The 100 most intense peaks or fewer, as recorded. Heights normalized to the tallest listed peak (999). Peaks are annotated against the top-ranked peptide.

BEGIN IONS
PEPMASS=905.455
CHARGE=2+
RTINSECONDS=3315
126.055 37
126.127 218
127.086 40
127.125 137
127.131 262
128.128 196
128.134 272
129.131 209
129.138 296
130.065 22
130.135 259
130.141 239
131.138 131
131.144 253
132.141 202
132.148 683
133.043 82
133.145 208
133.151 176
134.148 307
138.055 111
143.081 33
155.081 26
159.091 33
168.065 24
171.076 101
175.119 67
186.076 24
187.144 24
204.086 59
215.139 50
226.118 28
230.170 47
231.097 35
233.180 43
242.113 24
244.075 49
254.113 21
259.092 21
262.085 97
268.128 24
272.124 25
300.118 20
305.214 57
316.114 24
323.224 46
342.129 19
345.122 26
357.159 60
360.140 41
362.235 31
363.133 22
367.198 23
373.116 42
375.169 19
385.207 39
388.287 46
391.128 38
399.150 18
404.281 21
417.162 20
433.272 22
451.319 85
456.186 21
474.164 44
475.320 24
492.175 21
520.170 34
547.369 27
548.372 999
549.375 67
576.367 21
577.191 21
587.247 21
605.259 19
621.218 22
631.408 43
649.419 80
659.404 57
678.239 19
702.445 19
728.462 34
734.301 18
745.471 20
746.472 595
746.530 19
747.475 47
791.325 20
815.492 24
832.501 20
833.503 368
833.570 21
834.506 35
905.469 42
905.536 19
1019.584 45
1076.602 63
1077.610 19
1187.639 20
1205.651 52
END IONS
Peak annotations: 126.127 (tag reporter) | 127.125 (tag reporter) | 127.131 (tag reporter) | 128.128 (tag reporter) | 128.134 (tag reporter) | 129.131 (tag reporter) | 129.138 (tag reporter) | 130.135 (tag reporter) | 130.141 (tag reporter) | 131.138 (tag reporter) | 131.144 (tag reporter) | 132.141 (tag reporter) | 132.148 (tag reporter) | 133.043 (immonium C(cam)) | 133.145 (tag reporter) | 133.151 (tag reporter) | 134.148 (tag reporter) | 159.091 (immonium W) | 187.144 (a2) | 215.139 (b2) | 231.097 (int. TE) | 244.075 (int. TC(cam)-H2O) | 259.092 (int. EE) | 262.085 (int. TC(cam)) | 305.214 (intact tag) | 316.114 (int. EEG) | 342.129 (int. TEE-H2O) | 345.122 (int. TC(cam)T-H2O) | 357.159 (b3-H2O) | 360.140 (int. TEE) | 363.133 (int. TC(cam)T) | 373.116 (int. C(cam)TE-H2O) | 375.169 (b3) | 391.128 (int. C(cam)TE) | 417.162 (int. TEEG) | 451.319 (y1) | 492.175 (int. TC(cam)TE) | 520.170 (int. C(cam)TEE) | 548.372 (y2) | 549.375 (y2+i) | 587.247 (b5-H2O) | 605.259 (b5) | 631.408 (y3-H2O) | 649.419 (y3) | 728.462 (y4-H2O) | 734.301 (b6) | 746.472 (y4) | 747.475 (y4+i) | 791.325 (b7) | 815.492 (y5-H2O) | 833.503 (y5) | 834.506 (y5+i) | 1019.584 (y6) | 1076.602 (y7) | 1077.610 (y7+i) | 1187.639 (y8-H2O) | 1205.651 (y8)
ID: ITC(cam)TEEGWSPTPK(tmtpro) - 0.99
Modified residues: carbamidomethylation on C3 and a TMTpro tag on K13
Explained intensity: 84%
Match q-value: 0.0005
Observed mass: 1808.895 Da
Residues the ladder does not order: I1-T2, T4-E5

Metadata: Sample: Homo sapiens. Proteins were proteolysed with trypsin. Acquisition details: instrument Orbitrap Exploris 480, fragmentation HCD.